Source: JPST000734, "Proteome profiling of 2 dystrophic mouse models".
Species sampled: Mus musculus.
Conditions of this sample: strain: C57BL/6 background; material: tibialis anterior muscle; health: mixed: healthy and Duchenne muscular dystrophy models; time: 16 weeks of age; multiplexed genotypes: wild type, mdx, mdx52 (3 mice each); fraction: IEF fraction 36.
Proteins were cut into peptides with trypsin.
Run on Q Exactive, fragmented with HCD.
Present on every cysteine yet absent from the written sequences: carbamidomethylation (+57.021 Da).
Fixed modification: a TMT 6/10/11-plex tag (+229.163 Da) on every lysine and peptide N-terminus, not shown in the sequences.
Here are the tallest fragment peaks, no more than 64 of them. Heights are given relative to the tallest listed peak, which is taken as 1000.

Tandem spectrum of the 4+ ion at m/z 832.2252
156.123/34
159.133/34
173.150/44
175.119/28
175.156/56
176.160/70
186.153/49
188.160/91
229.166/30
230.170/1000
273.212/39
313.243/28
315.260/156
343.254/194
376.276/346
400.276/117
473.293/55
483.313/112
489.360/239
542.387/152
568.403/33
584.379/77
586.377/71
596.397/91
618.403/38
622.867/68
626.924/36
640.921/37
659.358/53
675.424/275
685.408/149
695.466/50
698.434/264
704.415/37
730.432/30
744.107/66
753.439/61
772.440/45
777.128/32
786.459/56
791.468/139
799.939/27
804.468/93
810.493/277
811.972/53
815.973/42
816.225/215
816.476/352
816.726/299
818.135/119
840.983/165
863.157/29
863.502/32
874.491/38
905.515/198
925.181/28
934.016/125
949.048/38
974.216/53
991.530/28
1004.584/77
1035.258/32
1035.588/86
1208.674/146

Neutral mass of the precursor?
M = (m/z − 1.00728) × 4 = 3324.872 Da.

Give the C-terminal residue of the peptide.
K = lysine.

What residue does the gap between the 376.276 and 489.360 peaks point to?
Gap 113.084: leucine or isoleucine (L/I), residue mass 113.084.

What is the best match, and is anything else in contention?
LGM(ox)IVDKIDADKDGFVTEGELK 99%

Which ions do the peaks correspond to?
* 376.276 = y1+ +K
* 489.360 = y2+ +L
* 618.403 = y3+ +E
* 675.424 = y4+ +G
* 804.468 = y5+ +E
* 905.515 = y6+ +T
* 1004.584 = y7+ +V
* 1208.674 = y9+ +GF
* 840.983 = y11++ +KD
* 934.016 = y13++ +AD
* 991.530 = y14++ +D
* 818.135 = y16+++ +KI
* 343.254 = b1+ +L
* 400.276 = b2+ +G
* 874.491 = b6+
* 730.432 = b9++ +KID
* 786.459 = y5-H2O+
* 483.313 = b3-CH4SO+
* 596.397 = b4-CH4SO+
* 695.466 = b5-CH4SO+
* 810.493 = b6-CH4SO+
* 315.260 = a1+
* 816.225 = precursor-CH4SO++++
* 586.377 = internal DKI
* 659.358 = internal DADK
* 230.170 = intact tag
* 816.476 = precursor-CH4SO++++ M+1
* 816.726 = precursor-CH4SO++++ M+2

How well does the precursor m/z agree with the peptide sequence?
The theoretical m/z is 832.2238, which gives an error of +1.6 ppm.

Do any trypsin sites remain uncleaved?
Yes, 2: after K7 and K12.